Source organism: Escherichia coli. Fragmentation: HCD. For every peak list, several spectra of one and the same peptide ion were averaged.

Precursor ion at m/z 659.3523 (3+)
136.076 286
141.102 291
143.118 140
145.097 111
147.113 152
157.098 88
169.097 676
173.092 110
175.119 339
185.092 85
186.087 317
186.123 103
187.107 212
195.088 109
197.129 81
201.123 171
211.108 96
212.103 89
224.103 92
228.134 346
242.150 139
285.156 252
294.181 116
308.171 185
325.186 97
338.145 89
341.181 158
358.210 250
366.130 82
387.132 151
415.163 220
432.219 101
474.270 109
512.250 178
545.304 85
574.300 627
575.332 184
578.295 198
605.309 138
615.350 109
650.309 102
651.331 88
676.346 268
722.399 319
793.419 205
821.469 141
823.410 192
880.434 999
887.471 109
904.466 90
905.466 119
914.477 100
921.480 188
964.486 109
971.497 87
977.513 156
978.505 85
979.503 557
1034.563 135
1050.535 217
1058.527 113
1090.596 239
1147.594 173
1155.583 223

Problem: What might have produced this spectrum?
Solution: GHLPAVFVPSGPMASGLPNK
Certainty: 0.99

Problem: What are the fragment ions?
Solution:
147.113  y1
358.210  y3
615.350  y6
914.477  y9
971.497  y10
1058.527  y11
1155.583  y12
578.295  y12²⁺
195.088  b2
308.171  b3
575.332  b6
722.399  b7
821.469  b8
341.181  y3-NH3

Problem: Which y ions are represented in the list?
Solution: y1, y3, y6, y9, y10, y11 and y12.